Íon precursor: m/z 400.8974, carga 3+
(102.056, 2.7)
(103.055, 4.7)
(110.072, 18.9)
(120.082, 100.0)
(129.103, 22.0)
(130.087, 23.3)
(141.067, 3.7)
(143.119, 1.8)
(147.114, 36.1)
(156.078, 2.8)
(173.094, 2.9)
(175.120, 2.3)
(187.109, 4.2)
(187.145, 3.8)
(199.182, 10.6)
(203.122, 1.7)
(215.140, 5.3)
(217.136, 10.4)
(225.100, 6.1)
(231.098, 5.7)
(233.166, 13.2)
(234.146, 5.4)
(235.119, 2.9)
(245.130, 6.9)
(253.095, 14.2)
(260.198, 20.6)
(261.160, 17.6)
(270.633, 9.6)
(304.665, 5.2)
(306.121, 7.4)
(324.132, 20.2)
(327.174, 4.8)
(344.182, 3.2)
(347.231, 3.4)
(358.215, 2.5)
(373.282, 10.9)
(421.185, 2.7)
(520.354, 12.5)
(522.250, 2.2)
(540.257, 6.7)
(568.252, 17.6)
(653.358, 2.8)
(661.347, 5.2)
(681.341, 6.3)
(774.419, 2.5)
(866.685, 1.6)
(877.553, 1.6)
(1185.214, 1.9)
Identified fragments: 147.114 y1 +K, 261.160 y2 +N, 245.130 y4^2 +PM, 358.215 y6^2 +LI, 129.103 b2^2 +KK, 130.087 y1-17
Interpretation: KKNDLIPMNK
Estimated probability: 85%
Lower-ranked matches: n/a
Mods: none
Monoisotopic mass: 1199.6696 Da
Error: +0.6 ppm
Intensity explained: 23%
Cleavages seen: 5 of 9
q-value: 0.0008
Protein: SacPA operon antiterminator (sacT, P26212)
Location: 33-42
Species: Bacillus subtilis
Residues whose order the peaks leave open: N3-D4, P7-M8

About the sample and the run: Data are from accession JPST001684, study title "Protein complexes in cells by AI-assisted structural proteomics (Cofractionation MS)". The sample was obtained from Bacillus subtilis subsp. subtilis str. 168. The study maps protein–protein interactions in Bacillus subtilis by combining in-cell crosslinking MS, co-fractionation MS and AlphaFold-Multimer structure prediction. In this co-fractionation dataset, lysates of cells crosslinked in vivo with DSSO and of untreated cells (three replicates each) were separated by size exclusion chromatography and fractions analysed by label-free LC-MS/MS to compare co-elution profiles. Experimental condition: strain: 168. Digestion: trypsin. MS used: Q Exactive.